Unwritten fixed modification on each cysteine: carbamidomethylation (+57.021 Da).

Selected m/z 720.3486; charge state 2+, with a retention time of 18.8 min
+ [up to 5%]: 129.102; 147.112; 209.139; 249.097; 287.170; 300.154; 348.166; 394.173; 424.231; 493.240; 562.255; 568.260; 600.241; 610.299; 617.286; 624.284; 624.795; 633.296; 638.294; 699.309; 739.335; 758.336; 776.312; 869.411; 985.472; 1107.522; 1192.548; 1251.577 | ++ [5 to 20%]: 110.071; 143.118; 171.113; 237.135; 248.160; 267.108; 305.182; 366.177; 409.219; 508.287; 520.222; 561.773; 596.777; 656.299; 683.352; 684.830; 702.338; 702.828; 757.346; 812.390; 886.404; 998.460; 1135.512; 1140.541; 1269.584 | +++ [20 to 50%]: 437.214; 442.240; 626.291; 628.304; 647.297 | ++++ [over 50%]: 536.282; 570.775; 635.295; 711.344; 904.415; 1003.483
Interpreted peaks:
110.071  immonium H
129.102  y1-H2O
143.118  a2
147.112  y1
171.113  b2
209.139  internal-HV-CO
237.135  internal-HV
248.160  y2
249.097  internal-EH-H2O
267.108  internal-EH
287.170  y3-H2O
300.154  b3
305.182  y3
348.166  internal-VEH-H2O
366.177  internal-VEH
409.219  a4
424.231  y4-H2O
437.214  b4
442.240  y4
493.240  y9-H2O(2+)
508.287  a5
536.282  b5
561.773  y10-H2O(2+)
568.260  b10(2+)
570.775  y10(2+)
596.777  b11(2+)
610.299  y6-H2O
626.291  y11-H2O(2+)
628.304  y6
635.295  y11(2+)
638.294  b12-H2O(2+)
647.297  b12(2+)
683.352  b6
684.830  y12(2+)
711.344  precursor-H2O(2+)
739.335  y7-H2O
757.346  y7
812.390  b7
869.411  b8
886.404  y8-H2O
904.415  y8
985.472  y9-H2O
998.460  b9
1003.483  y9
1107.522  a10
1135.512  b10
1140.541  y10
1251.577  y11-H2O
1269.584  y11
Possible identities:
  AVEHVFEGEHGTK | 99%
Mods: none | Molecular formula: C63H94N18O21 | Precursor error: -1.0 ppm | Share of listed intensity explained: 93% | Precursor neutral mass: 1438.683 Da

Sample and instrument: Precursor fragmentation: HCD. The peptides are synthetic standards.